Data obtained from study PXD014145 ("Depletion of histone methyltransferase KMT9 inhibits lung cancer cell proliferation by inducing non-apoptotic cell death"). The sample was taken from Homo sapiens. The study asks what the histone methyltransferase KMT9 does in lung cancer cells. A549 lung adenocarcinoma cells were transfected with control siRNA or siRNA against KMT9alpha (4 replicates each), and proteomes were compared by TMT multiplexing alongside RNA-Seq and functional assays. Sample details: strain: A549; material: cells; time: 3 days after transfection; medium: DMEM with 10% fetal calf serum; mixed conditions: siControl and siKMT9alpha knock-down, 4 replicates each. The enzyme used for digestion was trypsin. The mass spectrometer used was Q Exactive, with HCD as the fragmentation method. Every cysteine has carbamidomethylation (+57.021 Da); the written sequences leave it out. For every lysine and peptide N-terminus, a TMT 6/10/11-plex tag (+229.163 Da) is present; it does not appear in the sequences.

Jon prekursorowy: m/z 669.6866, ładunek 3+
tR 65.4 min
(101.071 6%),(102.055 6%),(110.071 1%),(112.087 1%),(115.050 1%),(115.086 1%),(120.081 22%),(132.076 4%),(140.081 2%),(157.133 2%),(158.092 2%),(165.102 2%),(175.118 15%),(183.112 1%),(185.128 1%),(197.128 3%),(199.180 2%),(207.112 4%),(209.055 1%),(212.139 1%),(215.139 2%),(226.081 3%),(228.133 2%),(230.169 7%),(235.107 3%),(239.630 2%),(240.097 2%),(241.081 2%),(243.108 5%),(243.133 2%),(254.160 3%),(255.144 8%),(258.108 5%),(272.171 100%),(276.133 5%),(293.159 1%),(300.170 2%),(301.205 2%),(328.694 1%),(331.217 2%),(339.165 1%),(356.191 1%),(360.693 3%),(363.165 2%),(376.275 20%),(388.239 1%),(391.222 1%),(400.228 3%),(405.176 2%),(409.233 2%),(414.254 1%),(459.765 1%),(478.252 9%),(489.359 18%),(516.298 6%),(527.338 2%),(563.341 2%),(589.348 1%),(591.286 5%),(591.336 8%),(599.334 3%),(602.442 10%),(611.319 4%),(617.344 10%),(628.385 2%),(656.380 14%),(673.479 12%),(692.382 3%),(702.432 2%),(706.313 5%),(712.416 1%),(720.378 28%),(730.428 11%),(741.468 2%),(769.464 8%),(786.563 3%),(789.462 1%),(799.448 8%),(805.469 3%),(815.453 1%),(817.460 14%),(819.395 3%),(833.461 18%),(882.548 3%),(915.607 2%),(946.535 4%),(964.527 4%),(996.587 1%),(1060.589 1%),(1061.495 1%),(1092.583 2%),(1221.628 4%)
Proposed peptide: TM[+15.9949]LELINQLDGFDPR, probability 99%
Formula: C85[13C]4H144N21[15N]O28S
Calculated monoisotopic mass: 2006.0346 Da
Mass error: +1.7 ppm
Matched intensity: 58%
Bonds covered: 12 of 14
Neutral mass: 2006.038 Da
Stretches of unproven order: G11-D13
Assignments: 175.12 y1; 272.17 y2; 591.29 y5; 706.31 y6; 819.40 y7; 1061.50 y9; 331.22 b1; 478.25 b2; 591.34 b3; 720.38 b4; 833.46 b5; 1060.59 b7; 158.09 y1-NH3; 254.16 y2-H2O; 255.14 y2-NH3; 414.25 b2-CH4SO; 527.34 b3-CH4SO; 656.38 b4-CH4SO; 769.46 b5-CH4SO; 815.45 b5-H2O; 882.55 b6-CH4SO; 996.59 b7-CH4SO; 563.34 a3; 692.38 a4; 805.47 a5; 215.14 int LE-CO; 228.13 int IN; 243.11 int NQ; 243.13 int LE; 356.19 int INQ; 101.07 imm(Q); 102.06 imm(E); 112.09 imm(R-NH3); 120.08 imm(F); 230.17 intact tag
Apparently also in the isolation window: ASQTLSFQEIALLK (3+), giving 376.28 y1; 388.24 b2; 489.36 y2; 516.30 b3; 602.44 y3; 617.34 b4; 673.48 y4; 730.43 b5; 786.56 y5; 817.46 b6; 915.61 y6; 964.53 b7; 1092.58 b8; 1221.63 b9